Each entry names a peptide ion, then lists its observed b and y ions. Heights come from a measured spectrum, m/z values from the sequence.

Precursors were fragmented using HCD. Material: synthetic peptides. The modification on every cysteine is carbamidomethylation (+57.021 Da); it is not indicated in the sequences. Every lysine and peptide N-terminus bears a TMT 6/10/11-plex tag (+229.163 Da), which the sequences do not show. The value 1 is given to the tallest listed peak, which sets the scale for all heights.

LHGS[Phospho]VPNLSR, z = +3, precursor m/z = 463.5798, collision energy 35
175.119:0.100 = y1+
240.660:0.240 = b2++
262.151:0.060 = y2+
269.171:0.120 = b3++
293.669:0.350 = y5++
343.254:0.170 = b1+
352.670:0.070 = b4++
375.235:0.110 = y3+
480.313:0.140 = b2+
489.278:0.290 = y4+
537.335:0.040 = b3+
586.331:1.000 = y5+
685.399:0.030 = y6+

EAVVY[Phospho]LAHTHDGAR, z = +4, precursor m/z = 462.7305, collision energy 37
175.119:0.220 = y1+
278.135:0.040 = y5++
303.178:0.400 = y3+
328.659:0.040 = y6++
359.213:0.360 = b1+
397.189:0.190 = y7++
418.204:0.130 = y4+
430.250:1.000 = b2+
432.707:0.130 = y8++
489.249:0.070 = y9++
529.318:0.700 = b3+
555.263:0.240 = y5+
610.764:0.190 = y10++
628.387:0.210 = b4+
656.311:0.370 = y6+
660.298:0.050 = y11++
793.370:0.140 = y7+
864.407:0.090 = y8+
871.416:0.030 = b5+
977.491:0.030 = y9+

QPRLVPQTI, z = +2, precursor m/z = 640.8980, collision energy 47
132.102:0.150 = y1+
233.150:0.100 = y2+
358.229:1.000 = b1+
361.208:0.030 = y3+
362.737:0.110 = b4++
412.271:0.100 = b5++
455.282:0.040 = b2+
458.261:0.130 = y4+
460.798:0.060 = b6++
524.827:0.090 = b7++
611.383:0.130 = b3+
724.467:0.060 = b4+
823.535:0.050 = b5+
923.567:0.100 = y8+

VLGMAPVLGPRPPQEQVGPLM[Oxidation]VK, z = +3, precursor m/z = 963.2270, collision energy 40
329.239:1.000 = b1+
376.276:0.880 = y1+
442.323:0.430 = b2+
475.344:0.260 = y2+
499.344:0.700 = b3+
622.380:0.030 = y3+
630.385:0.740 = b4+
660.905:0.070 = b11++
701.422:0.710 = b5+
798.474:0.050 = b6+
821.987:0.040 = b14++
886.508:0.130 = b15++
889.538:0.030 = y6+
897.543:0.230 = b7+
950.537:0.130 = b16++
1000.072:0.050 = b17++
1010.627:0.120 = b8+
1028.582:0.130 = b18++
1067.648:0.080 = b9+
1077.109:0.030 = b19++
1133.651:0.050 = b20++
1164.701:0.020 = b10+
1320.802:0.020 = b11+

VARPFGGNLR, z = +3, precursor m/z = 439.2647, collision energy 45
175.119:1.000 = y1+
278.692:0.080 = b3++
288.203:0.120 = y2+
327.218:0.040 = b4++
329.239:0.840 = b1+
380.709:0.030 = y7++
400.276:0.510 = b2+
400.753:0.020 = b5++
429.263:0.050 = b6++
457.774:0.100 = b7++
459.267:0.120 = y4+
494.278:0.040 = y9++
514.796:0.140 = b8++
516.289:0.570 = y5+
556.377:0.020 = b3+
571.338:0.020 = b9++
663.357:0.380 = y6+
760.410:0.520 = y7+
914.541:0.010 = b7+
1028.584:0.020 = b8+

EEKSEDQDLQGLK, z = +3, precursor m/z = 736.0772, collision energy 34
359.213:0.060 = b1+
376.276:0.250 = y1+
423.260:0.030 = b3++
466.776:0.030 = b4++
488.255:0.050 = b2+
489.360:0.070 = y2+
531.298:0.100 = b5++
546.381:0.400 = y3+
588.811:0.790 = b6++
652.840:0.100 = b7++
674.440:0.190 = y4+
710.354:1.000 = b8++
766.896:0.200 = b9++
787.524:0.250 = y5+
830.925:0.160 = b10++
859.436:0.110 = b11++
902.551:0.040 = y6+
915.978:0.050 = b12++
924.509:0.040 = y12++
1030.609:0.110 = y7+
1145.636:0.020 = y8+
1176.615:0.020 = b6+
1419.700:0.010 = b8+

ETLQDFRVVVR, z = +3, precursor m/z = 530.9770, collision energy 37
175.119:0.260 = y1+
274.187:0.020 = y2+
314.716:0.010 = y5++
359.213:0.060 = b1+
373.256:0.060 = y3+
388.250:1.000 = y6++
460.260:0.140 = b2+
472.324:0.130 = y4+
560.303:0.060 = b7++
573.345:0.130 = b3+
609.838:0.030 = b8++
616.859:0.050 = y10++
659.372:0.090 = b9++
701.403:0.080 = b4+
708.906:0.050 = b10++
775.494:0.010 = y6+
816.430:0.500 = b5+
1232.711:0.010 = y10+

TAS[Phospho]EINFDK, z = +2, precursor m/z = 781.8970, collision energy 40
331.218:0.330 = b1+
376.276:1.000 = y1+
402.255:0.190 = b2+
491.303:0.120 = y2+
638.371:0.140 = y3+
752.414:0.170 = y4+
865.498:0.070 = y5+
994.541:0.030 = y6+

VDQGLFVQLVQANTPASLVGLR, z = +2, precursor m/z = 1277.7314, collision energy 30
175.119:0.247 = y1+
329.239:0.270 = b1+
345.224:0.281 = y3+
444.266:1.000 = b2+
557.377:0.056 = y5+
572.324:0.259 = b3+
629.346:0.169 = b4+
644.409:0.090 = y6+
715.446:0.045 = y7+
742.430:0.540 = b5+
812.499:0.517 = y8+
889.498:0.562 = b6+
913.547:0.214 = y9+
988.567:0.753 = b7+
1027.589:0.292 = y10+
1056.102:0.034 = y20++
1098.627:0.449 = y11+
1116.625:0.528 = b8+
1226.685:0.787 = y12+
1229.709:0.517 = b9+
1325.754:0.494 = y13+
1328.778:0.686 = b10+
1438.838:0.337 = y14+
1456.836:0.360 = b11+
1527.873:0.202 = b12+
1566.896:0.618 = y15+
1641.916:0.135 = b13+
1665.965:0.281 = y16+
1742.964:0.202 = b14+
1813.033:0.315 = y17+
1911.054:0.045 = b16+
1926.117:0.067 = y18+
1983.139:0.101 = y19+

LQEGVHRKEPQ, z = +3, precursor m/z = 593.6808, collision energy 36
147.076:0.185 = y1+
244.129:0.481 = y2+
343.254:0.259 = b1+
443.769:0.037 = y5++
447.256:0.074 = b6++
471.313:0.222 = b2+
512.298:0.148 = y6++
525.306:0.111 = b7++
590.343:1.000 = y8++
600.355:0.444 = b3+
654.865:0.111 = y9++
657.377:0.185 = b4+
718.894:0.444 = y10++
730.430:0.222 = y4+
756.445:0.259 = b5+
768.457:0.148 = b9++
1023.590:0.074 = y6+

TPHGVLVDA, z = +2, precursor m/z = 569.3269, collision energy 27
205.082:0.030 = y2+
304.150:0.030 = y3+
311.679:0.120 = b4++
331.218:0.020 = b1+
361.213:0.460 = b5++
417.755:1.000 = b6++
467.290:0.360 = b7++
524.803:0.420 = b8++
565.330:0.060 = b3+
622.351:0.020 = b4+
721.419:0.060 = b5+
834.503:0.030 = b6+

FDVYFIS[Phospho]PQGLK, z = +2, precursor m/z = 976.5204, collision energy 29
376.276:0.400 = y1+
377.239:0.080 = b1+
489.360:0.050 = y2+
492.266:0.500 = b2+
546.381:0.190 = y3+
591.334:0.290 = b3+
674.440:0.030 = y4+
754.397:0.280 = b4+
771.493:1.000 = y5+
901.466:0.290 = b5+
938.491:0.090 = y6+
1014.550:0.210 = b6+
1051.575:0.060 = y7+
1198.643:0.040 = y8+
1361.707:0.040 = y9+

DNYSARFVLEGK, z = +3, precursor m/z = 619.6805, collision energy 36
217.152:0.010 = y2++
338.216:0.020 = y4++
345.197:0.440 = b1+
376.276:0.220 = y1+
433.297:1.000 = y2+
459.240:0.190 = b2+
468.740:0.500 = b6++
539.335:0.040 = y7++
542.275:0.100 = b7++
562.340:0.750 = y3+
574.853:0.060 = y8++
591.809:0.120 = b8++
618.369:0.090 = y9++
622.303:0.210 = b3+
648.351:0.110 = b9++
675.424:0.750 = y4+
699.901:0.130 = y10++
709.335:0.290 = b4+
712.872:0.280 = b10++
741.383:0.060 = b11++
756.922:0.590 = y11++
774.492:0.260 = y5+
780.373:0.160 = b5+
936.474:0.020 = b6+
1182.610:0.020 = b8+
1295.695:0.020 = b9+
1481.759:0.010 = b11+

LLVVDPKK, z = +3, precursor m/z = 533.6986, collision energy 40
343.254:0.190 = b1+
367.270:0.010 = y2++
376.276:0.160 = y1+
415.797:1.000 = y3++
456.338:0.210 = b2+
522.845:0.020 = y5++
555.407:0.150 = b3+
572.379:0.030 = y6++
628.921:0.040 = y7++
654.475:0.050 = b4+
769.502:0.380 = b5+
830.586:0.090 = y3+
945.613:0.020 = y4+
1044.682:0.020 = y5+